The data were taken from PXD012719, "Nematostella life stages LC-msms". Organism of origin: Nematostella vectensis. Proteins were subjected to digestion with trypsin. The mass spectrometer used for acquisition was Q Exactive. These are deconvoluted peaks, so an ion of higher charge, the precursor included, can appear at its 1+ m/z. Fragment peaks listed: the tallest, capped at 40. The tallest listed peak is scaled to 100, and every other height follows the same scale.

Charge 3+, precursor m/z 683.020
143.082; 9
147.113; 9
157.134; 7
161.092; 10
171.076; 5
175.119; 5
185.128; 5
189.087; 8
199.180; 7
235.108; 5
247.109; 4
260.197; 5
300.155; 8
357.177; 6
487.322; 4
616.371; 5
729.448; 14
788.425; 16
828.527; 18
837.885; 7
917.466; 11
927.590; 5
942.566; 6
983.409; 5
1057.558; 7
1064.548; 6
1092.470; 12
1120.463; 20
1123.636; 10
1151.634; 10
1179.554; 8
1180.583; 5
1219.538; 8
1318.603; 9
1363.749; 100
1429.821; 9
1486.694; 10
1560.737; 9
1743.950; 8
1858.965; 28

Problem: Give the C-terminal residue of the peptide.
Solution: Lysine [K].

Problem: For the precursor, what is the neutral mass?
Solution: 2046.038 Da, from (m/z − 1.00728) × 3.

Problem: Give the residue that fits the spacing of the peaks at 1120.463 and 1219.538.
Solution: Observed 99.075, residue mass 99.068, matched to valine (V).

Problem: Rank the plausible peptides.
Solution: STDDAQHLDHVVIENLIK, probability 99%

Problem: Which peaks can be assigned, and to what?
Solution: 147.11 is y1, 161.09 is a2, 171.08 is b2-18, 189.09 is b2, 260.20 is y2, 357.18 is internal IEN, 487.32 is y4, 616.37 is y5, 729.45 is y6, 828.53 is y7, 837.89 is b15(2+), 927.59 is y8, 983.41 is b9, 1092.47 is a10, 1120.46 is b10, 1219.54 is b11, 1318.60 is b12, 1429.82 is y12, 1560.74 is b14, 1743.95 is y15, 1858.97 is y16

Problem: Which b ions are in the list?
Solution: b2, b9, b10, b11, b12, b14 and b15.

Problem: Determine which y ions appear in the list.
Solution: y1, y2, y4, y5, y6, y7, y8, y12, y15 and y16.

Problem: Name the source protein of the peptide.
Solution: Glutaminyl-peptide cyclotransferase (NEMVEDRAFT_v1g12286, A7SRT3), residues 267 to 284.